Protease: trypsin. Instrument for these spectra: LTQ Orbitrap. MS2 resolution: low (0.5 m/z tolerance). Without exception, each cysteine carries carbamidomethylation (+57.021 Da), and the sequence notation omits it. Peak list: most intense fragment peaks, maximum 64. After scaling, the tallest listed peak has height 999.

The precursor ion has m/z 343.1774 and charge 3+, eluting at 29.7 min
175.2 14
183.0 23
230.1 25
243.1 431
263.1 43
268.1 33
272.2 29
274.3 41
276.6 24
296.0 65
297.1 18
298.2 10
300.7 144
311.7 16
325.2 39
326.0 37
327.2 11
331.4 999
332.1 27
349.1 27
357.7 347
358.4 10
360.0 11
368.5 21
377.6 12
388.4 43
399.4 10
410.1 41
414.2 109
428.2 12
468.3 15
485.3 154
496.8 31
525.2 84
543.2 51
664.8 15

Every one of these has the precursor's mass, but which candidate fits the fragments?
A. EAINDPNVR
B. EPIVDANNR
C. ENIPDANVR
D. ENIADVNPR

Candidate A: EAINDPNVR. Matched fragment ions of the b and y series: 10 for A, 1 for B, 4 for C and 7 for D.

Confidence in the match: firm, 99%
Fragment matches: 243.1 [y4^2] | 272.2 [b5^2] | 274.3 [y2] | 300.7 [y5^2] | 357.7 [y6^2] | 388.4 [y3] | 414.2 [y7^2] | 485.3 [y4] | 525.2 [b5-18] | 543.2 [b5]